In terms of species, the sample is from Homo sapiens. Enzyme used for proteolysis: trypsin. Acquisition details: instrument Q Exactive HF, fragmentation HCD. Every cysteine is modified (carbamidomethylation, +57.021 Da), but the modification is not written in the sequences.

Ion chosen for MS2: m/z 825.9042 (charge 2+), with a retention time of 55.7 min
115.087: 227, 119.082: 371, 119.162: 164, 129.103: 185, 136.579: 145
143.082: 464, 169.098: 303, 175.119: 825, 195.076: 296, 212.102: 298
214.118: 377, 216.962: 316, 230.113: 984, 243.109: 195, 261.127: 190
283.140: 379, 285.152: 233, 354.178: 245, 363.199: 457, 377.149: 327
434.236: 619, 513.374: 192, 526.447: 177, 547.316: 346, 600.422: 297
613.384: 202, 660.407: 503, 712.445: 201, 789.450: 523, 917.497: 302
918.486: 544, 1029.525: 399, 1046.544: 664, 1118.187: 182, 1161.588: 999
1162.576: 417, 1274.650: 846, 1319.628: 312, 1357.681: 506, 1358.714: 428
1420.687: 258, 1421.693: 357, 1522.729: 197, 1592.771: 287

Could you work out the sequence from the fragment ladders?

The 2+ precursor ion, m/z 825.9042, has neutral mass 1649.794 Da.

Reading from the C-terminal end, the y series starts at water plus a proton (19.018):
y1 175.119: +156.101 = R
y3 363.199: +188.080 = a gap (could be G + M, or S + T, in either order)
y4 434.236: +71.037 = A
y5 547.316: +113.080 = L/I
y6 660.407: +113.091 = L/I
y7 789.450: +129.043 = E
y8 918.486: +129.036 = E
y9 1046.544: +128.058 = Q
y10 1161.588: +115.044 = D
y12 1421.693: +260.105 = a gap (could be L/I + M(+15.99), or P + Y, in either order)
Last y ion to MH+: 229.11 = a gap (could be Q + T, in either order)

From a start of one proton (1.007), the b ions read from the N-terminal end:
b2 230.113: +229.106 = a gap (could be Q + T, in either order)
b3 377.149: +147.036 = M(+15.99)

From b 377.149, y 1161.588 and the neutral mass: 113.07 = L/I

These singly charged ions give only part of the sequence: <gap 229.106>M[Oxidation]LDQEELLA<gap 188.080>R. L stands for leucine or isoleucine, which have the same mass.

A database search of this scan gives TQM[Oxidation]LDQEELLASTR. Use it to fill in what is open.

229.106: TQ, 229.106 by calculation
188.080: ST, 188.080 by calculation
Its calculated mass is 1649.793 Da, and the precursor gives 1649.794.

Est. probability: 99%
Marked peaks: 175.119 [y1]; 212.102 [b2-H2O]; 230.113 [b2]; 261.127 [internal-M[Oxidation]L]; 363.199 [y3]; 377.149 [b3]; 434.236 [y4]; 547.316 [y5]; 660.407 [y6]; 789.450 [y7]; 918.486 [y8]; 1029.525 [y9-NH3]; 1046.544 [y9]; 1161.588 [y10]; 1274.650 [y11]; 1421.693 [y12]